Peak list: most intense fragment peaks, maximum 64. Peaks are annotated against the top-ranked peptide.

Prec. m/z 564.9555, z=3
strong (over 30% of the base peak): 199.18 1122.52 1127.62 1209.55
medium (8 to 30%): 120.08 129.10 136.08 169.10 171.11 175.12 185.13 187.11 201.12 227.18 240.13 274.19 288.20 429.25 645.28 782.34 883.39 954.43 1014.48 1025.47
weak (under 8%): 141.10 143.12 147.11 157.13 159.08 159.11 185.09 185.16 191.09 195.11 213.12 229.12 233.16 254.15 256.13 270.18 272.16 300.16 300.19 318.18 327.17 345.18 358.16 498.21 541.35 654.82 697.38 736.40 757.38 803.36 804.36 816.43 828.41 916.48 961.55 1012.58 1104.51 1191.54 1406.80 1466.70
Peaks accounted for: 175.12 -> y1+, 498.21 -> y3+, 645.28 -> y4+, 782.34 -> y5+, 883.39 -> y6+, 954.43 -> y7+, 1025.47 -> y8+, 1122.52 -> y9+, 1209.55 -> y10+, 654.82 -> y11++, 1466.70 -> y13+, 227.18 -> b2+, 1104.51 -> y9-H2O+, 1191.54 -> y10-H2O+, 199.18 -> a2+, 141.10 -> internal PA-CO, 157.13 -> internal LA-CO, 159.08 -> internal AS, 159.11 -> internal SV-CO, 169.10 -> internal PA, 185.09 -> internal SP, 185.13 -> internal LA, 187.11 -> internal SV, 240.13 -> internal PAA, 256.13 -> internal SPA, 327.17 -> internal SPAA, 345.18 -> internal ASVS, 120.08 -> imm F, 136.08 -> imm Y
What it could be:
  ILASVSPAATHFYC[+57.0215]R: high
Mods: carbamidomethylation on C14; Molecular formula: C76H117N21O21S; Error: -0.4 ppm; Share of listed intensity explained: 62%; Backbone bonds with an ion: 11 of 14; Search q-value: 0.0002; Species: Streptomyces rimosus; Residues the ladder does not order: A3-S4, Y13-C14

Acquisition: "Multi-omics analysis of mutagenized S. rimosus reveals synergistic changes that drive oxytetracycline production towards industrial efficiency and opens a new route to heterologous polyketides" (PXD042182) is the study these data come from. Species of origin: Streptomyces rimosus subsp. rimosus. Sample details: material: cells. Protease used: trypsin. Data acquired on Q Exactive HF. Peaks come from MaxQuant's processed lists, in which most multiply charged fragments are given as 1+.